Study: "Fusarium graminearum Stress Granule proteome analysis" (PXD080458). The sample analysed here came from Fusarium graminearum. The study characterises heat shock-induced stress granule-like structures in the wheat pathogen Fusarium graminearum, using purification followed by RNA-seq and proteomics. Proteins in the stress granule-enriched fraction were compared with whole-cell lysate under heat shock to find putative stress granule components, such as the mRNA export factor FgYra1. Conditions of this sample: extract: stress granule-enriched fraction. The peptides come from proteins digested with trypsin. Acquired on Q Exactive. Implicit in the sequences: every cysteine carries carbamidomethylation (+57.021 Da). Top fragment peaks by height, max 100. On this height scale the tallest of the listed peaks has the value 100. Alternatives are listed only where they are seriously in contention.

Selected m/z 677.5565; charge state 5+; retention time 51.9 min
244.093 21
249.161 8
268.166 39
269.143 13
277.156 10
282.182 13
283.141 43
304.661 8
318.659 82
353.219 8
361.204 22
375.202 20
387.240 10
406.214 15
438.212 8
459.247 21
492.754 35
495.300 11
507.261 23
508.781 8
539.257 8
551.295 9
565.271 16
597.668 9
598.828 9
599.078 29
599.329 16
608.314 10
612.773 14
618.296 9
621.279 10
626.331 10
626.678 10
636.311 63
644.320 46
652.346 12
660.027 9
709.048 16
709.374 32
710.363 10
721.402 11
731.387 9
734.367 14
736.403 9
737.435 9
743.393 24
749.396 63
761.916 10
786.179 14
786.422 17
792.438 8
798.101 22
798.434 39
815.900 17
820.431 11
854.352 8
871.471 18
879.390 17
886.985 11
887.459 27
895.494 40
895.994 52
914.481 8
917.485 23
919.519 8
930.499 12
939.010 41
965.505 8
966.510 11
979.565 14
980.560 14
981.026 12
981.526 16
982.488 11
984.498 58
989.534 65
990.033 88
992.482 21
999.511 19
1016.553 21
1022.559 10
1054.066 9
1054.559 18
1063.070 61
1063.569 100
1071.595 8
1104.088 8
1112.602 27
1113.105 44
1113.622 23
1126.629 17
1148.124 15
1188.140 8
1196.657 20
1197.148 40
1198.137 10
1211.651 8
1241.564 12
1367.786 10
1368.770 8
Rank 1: DGAPTGATHAIPAVFTSPIRPDIVQQVHTGMAK
Confidence in the match: 99%
Chemical formula: C149H239N43O45S
Cleavages seen: 17 of 32
Measured neutral mass: 3382.746 Da
Stretches of unproven order: D1-A3, P4-T5, G6-A10, P18-R20, P21-D22, I23-V24, G30-K33
Fragment matches: 406.214 = y4, 507.261 = y5, 644.320 = y6, 743.393 = y7, 999.511 = y9, 1211.651 = y11, 895.494 = y16^2, 939.010 = y17^2, 989.534 = y18^2, 660.027 = y18^3, 1063.070 = y19^2, 709.048 = y19^3, 1112.602 = y20^2, 1148.124 = y21^2, 1196.657 = y22^2, 798.101 = y22^3, 981.526 = y28^3, 244.093 = b3, 879.390 = b10, 992.482 = b11, 981.026 = b20^2, 982.488 = y9-NH3, 886.985 = y16-NH3^2, 930.499 = y17-NH3^2, 1054.066 = y19-H2O^2, 1054.559 = y19-NH3^2, 1104.088 = y20-NH3^2, 1188.140 = y22-NH3^2, 268.166 = PAV internal, 282.182 = AIP internal, 353.219 = AIPA internal, 565.271 = PTGATH internal, 798.434 = y22^3 13C, 895.994 = y16^2 13C, 990.033 = y18^2 13C, 1063.569 = y19^2 13C, 1113.105 = y20^2 13C, 1197.148 = y22^2 13C
Likely also present: KLVGNPQLEFVAAPALAPPTAQVDEK (4+), giving 737.435 = b7, 979.565 = b9, 984.498 = y9, 1126.629 = b10